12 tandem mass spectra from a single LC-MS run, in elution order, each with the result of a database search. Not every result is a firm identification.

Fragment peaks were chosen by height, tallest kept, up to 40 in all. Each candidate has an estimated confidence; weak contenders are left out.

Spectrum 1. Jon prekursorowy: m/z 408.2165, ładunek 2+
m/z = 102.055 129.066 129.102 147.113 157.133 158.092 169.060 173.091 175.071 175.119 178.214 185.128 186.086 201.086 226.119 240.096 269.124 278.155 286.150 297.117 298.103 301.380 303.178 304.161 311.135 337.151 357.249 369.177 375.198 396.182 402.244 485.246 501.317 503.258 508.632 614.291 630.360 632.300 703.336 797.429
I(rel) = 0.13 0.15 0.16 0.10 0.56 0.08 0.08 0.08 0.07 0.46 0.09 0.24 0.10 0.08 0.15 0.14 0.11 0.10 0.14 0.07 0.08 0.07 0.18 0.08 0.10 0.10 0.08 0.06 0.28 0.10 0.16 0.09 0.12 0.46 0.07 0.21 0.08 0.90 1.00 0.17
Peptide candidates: unknown
Neutral mass: 814.418 Da

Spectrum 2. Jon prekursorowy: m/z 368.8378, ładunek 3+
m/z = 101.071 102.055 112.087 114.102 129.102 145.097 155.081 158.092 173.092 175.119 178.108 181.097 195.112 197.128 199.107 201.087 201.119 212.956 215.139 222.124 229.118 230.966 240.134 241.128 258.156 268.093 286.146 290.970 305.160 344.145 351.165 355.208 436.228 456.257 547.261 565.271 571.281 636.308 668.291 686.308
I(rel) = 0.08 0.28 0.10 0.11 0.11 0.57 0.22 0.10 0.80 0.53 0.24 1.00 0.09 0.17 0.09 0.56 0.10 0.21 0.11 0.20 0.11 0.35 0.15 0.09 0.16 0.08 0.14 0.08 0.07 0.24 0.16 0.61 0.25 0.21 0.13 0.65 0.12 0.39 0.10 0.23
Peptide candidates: no reliable match
Neutral mass: 1103.492 Da

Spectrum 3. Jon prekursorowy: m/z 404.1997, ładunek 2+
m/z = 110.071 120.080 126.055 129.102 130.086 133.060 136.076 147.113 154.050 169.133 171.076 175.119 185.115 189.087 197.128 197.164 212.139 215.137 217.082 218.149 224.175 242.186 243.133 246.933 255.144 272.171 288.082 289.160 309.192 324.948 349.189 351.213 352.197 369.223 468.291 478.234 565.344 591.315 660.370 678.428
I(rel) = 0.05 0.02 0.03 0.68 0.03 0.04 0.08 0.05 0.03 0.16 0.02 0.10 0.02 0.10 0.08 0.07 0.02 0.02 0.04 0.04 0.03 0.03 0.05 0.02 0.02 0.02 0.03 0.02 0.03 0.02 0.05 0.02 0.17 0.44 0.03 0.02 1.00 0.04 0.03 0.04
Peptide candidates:
1. SEIEMAK, 0.75
2. SELEMAK, 0.10
3. none of these, 0.15
The I/L forms fit the peaks equally well.
Neutral mass: 806.385 Da
Ions assigned under the best match:
* 129.102 = y(1)-H2O
* 130.086 = y(1)-NH3
* 147.113 = y(1)
* 189.087 = a(2)
* 217.082 = b(2)
* 218.149 = y(2)
* 349.189 = y(3)
* 478.234 = y(4)
* 591.315 = y(5)

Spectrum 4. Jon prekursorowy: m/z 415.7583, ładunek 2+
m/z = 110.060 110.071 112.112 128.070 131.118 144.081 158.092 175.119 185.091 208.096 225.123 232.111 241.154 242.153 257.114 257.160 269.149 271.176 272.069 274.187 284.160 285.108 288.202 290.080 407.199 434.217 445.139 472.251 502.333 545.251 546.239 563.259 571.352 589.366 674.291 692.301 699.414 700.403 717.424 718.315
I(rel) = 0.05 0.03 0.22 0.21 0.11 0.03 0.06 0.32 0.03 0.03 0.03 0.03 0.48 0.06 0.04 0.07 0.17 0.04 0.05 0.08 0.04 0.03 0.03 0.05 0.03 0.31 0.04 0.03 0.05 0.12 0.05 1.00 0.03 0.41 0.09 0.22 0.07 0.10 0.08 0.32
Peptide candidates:
1. LQSTLLR, 0.95
Neutral mass: 829.502 Da
Ions assigned:
* 158.092 = y(1)-NH3
* 175.119 = y(1)
* 225.123 = b(2)-NH3
* 271.176 = y(2)-NH3
* 288.202 = y(2)
* 502.333 = y(4)
* 571.352 = y(5)-H2O
* 589.366 = y(5)
* 699.414 = y(6)-H2O
* 700.403 = y(6)-NH3
* 717.424 = y(6)

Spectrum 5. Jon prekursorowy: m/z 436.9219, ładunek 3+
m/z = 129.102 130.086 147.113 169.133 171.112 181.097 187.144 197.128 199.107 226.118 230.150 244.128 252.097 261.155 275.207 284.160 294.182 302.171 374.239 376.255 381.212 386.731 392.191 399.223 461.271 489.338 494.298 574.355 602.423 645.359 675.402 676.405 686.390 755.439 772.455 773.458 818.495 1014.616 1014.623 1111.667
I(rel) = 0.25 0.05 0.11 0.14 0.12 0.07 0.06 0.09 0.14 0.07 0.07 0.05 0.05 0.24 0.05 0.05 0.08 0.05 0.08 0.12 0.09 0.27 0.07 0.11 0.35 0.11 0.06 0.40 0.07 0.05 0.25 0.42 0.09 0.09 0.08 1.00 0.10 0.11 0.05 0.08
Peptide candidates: unknown
Neutral mass: 1307.744 Da

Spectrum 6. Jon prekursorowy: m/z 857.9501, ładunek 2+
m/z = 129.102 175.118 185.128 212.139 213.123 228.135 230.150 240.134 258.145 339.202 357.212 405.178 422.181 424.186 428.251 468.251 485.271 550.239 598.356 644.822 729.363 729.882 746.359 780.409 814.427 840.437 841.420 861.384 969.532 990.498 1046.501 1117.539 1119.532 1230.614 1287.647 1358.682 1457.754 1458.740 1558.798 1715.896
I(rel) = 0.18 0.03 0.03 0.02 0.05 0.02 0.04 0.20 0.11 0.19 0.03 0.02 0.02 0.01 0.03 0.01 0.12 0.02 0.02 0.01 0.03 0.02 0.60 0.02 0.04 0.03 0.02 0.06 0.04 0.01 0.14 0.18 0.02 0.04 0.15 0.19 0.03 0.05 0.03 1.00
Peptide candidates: unknown
Neutral mass: 1713.886 Da

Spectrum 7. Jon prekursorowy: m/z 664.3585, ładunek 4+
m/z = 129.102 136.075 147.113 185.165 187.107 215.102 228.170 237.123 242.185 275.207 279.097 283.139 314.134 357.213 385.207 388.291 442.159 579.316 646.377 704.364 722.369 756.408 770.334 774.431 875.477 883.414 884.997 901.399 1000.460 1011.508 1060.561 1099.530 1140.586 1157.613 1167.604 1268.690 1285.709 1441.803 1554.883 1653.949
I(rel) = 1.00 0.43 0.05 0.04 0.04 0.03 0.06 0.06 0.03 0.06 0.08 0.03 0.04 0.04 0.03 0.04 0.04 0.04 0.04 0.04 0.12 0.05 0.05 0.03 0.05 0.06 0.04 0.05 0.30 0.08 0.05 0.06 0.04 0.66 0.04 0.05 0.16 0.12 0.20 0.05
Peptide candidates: unknown
Neutral mass: 2653.405 Da
Several fragments fit a peptide of similar m/z: VKETTYYDVLGVKPNATQEELKK (4+), giving y(1) 147.113, b(2) 228.170, y(2) 275.207, b(3) 357.213, y(3) 388.291, y(5) 646.377, b(6) 722.369, y(6) 774.431, y(7) 875.477, b(8) 1000.460, y(9) 1060.561, b(9) 1099.530, y(10) 1157.613, y(11) 1285.709, y(13) 1441.803, y(14) 1554.883, y(15) 1653.949

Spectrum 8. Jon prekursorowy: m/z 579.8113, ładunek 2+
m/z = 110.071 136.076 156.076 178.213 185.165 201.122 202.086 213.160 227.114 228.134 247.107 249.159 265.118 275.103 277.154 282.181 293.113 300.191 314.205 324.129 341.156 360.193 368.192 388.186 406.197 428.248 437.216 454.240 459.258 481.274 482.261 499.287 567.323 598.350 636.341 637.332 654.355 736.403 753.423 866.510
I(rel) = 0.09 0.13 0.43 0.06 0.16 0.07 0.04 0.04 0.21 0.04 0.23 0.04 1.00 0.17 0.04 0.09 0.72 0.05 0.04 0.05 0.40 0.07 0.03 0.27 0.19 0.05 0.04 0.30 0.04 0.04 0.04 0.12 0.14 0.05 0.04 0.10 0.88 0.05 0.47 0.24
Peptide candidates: no reliable match
Neutral mass: 1157.608 Da

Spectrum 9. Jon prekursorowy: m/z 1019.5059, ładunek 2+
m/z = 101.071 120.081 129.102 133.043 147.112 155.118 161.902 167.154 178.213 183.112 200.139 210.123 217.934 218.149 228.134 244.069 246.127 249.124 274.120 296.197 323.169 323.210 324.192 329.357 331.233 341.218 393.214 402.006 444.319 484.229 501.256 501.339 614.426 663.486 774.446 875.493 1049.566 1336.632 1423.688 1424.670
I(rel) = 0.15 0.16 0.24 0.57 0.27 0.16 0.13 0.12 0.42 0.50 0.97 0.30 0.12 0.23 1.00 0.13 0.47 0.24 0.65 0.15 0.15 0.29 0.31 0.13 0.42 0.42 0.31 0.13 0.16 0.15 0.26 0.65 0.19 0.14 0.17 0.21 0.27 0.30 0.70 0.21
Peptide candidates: unassigned
Neutral mass: 2036.997 Da

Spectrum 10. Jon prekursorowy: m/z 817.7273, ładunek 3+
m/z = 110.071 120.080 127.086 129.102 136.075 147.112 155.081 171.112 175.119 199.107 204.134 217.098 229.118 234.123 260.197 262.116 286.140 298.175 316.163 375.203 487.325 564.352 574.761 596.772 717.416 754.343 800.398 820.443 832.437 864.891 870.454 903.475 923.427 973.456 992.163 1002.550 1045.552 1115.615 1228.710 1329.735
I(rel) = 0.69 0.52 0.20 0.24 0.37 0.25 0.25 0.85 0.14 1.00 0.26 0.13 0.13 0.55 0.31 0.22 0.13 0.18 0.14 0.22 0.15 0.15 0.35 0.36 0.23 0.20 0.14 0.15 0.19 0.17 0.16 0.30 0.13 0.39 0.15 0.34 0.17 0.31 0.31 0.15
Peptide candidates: unidentified
Neutral mass: 2450.160 Da

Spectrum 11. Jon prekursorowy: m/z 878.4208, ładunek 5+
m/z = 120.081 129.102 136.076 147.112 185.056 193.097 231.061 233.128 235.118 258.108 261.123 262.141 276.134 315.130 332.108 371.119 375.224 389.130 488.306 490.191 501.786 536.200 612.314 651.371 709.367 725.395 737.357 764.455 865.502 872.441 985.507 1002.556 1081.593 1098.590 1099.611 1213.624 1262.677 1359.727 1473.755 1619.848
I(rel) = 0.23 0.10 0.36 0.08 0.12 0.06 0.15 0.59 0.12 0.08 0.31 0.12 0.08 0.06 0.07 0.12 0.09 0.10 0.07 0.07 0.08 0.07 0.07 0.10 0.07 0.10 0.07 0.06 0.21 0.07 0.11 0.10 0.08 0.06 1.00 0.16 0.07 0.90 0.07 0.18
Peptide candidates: no reliable match
Neutral mass: 4387.068 Da

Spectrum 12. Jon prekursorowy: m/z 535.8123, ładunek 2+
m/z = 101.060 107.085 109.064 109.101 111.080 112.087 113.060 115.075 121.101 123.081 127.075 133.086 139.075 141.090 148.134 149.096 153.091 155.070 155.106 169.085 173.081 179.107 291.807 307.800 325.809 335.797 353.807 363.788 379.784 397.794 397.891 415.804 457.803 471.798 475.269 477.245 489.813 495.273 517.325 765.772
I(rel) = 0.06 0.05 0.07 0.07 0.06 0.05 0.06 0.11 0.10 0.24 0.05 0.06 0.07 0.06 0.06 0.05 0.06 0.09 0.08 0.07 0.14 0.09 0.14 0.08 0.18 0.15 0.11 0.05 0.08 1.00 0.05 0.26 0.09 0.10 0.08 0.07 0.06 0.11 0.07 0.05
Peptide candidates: unidentified
Neutral mass: 1069.610 Da

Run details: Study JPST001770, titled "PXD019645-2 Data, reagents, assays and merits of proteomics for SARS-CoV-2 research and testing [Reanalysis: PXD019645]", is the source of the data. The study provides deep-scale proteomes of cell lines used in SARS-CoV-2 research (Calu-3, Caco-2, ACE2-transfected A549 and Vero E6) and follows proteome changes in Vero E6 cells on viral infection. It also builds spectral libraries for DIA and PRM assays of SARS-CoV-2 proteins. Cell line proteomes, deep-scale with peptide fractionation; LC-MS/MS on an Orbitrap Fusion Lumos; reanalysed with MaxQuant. The digesting enzyme was trypsin. The instrument in this experiment was Orbitrap Fusion Lumos.